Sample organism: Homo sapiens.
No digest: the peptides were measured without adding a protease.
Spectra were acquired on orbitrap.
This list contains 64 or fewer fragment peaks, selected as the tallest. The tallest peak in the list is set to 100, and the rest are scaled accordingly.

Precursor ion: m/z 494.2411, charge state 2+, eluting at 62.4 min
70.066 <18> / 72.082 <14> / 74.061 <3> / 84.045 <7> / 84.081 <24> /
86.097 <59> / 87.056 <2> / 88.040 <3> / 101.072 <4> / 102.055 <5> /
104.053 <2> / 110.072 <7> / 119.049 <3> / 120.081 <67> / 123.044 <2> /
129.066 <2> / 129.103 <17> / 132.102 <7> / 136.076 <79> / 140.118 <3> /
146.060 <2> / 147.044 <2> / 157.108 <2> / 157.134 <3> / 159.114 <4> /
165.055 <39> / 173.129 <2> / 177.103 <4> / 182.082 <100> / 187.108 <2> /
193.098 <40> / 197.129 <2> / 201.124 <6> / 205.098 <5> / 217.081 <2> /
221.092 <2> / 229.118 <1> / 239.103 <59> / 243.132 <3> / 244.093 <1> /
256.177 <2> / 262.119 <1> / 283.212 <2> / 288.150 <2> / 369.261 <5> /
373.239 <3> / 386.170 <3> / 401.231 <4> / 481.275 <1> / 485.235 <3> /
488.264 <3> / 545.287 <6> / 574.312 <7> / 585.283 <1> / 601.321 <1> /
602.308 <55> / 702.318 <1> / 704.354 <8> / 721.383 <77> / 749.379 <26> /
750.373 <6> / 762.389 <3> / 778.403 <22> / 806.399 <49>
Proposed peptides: {"RMLSGGFGY": "99%"}
Modified residues: none; Chemical formula: C44H66N12O12S; Calculated mass: 986.4644 Da; Precursor mass error: +3.3 ppm; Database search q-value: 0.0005; Protein: Myeloid leukemia factor 2 (MLF2, Q15773); Protein's organism: Homo sapiens
Fragment assignments: 86.097 [Imm-L/I], 104.053 [Imm-M], 120.081 [Imm-F], 136.076 [Imm-Y], 173.129 [internal LS-CO], 177.103 [internal GF-CO], 182.082 [y1], 201.124 [internal LS], 205.098 [internal GF], 221.092 [y2-H2O], 239.103 [y2], 262.119 [internal GGF], 288.150 [b2], 373.239 [a3], 386.170 [y3], 401.231 [b3], 485.235 [precursor-H2O²⁺], 488.264 [b4], 545.287 [b5], 574.312 [a6], 585.283 [b6-NH3], 602.308 [b6], 721.383 [a7], 749.379 [b7], 778.403 [a8], 806.399 [b8]